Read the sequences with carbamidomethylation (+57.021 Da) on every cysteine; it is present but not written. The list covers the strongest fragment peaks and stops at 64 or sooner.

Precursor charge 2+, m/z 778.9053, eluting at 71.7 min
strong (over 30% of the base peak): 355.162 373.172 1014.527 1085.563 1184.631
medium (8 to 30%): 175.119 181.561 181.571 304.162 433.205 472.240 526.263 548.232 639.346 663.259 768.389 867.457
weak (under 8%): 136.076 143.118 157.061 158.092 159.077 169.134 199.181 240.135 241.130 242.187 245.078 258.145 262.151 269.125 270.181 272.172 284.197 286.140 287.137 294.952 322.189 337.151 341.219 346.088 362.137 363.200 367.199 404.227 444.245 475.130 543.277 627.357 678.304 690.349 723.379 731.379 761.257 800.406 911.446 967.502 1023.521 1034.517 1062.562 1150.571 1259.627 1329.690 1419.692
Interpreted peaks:
  136.076 imm Y
  143.118 imm K(ac)
  158.092 y(1)-17
  175.119 y(1)
  240.135 int. SK(+42.01)-18
  242.187 int. K(+42.01)V-28
  258.145 int. SK(+42.01)
  262.151 y(2)
  270.181 int. K(+42.01)V
  341.219 int. K(+42.01)VA
  355.162 b(3)-18
  363.200 y(3)
  373.172 b(3)
  444.245 a(4)
  472.240 b(4)
  526.263 y(4)
  543.277 b(5)
  639.346 y(5)
  690.349 b(6)
  768.389 y(6)
  867.457 y(7)
  1014.527 y(8)
  1085.563 y(9)
  1184.631 y(10)
Rank 1: DSK(+42.01)VAFVELYTSR
Match probability: 0.90
Close rivals: (+42.01)-DSKVAFVELYTSR (confidence 0.10)
Localization is not certain.
Modified residues: acetylation on K3; Share of listed intensity explained: 69%; Backbone bonds with an ion: 10 of 12; Protein's organism: Saccharomyces cerevisiae; Residues the ladder does not order: D1-K3

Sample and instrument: Taxon: Saccharomyces cerevisiae. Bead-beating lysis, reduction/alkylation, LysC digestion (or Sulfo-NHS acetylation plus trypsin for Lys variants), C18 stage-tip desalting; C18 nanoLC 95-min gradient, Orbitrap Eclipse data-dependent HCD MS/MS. Proteins were cut into peptides with trypsin. Fragmentation: HCD; instrument: Orbitrap Eclipse.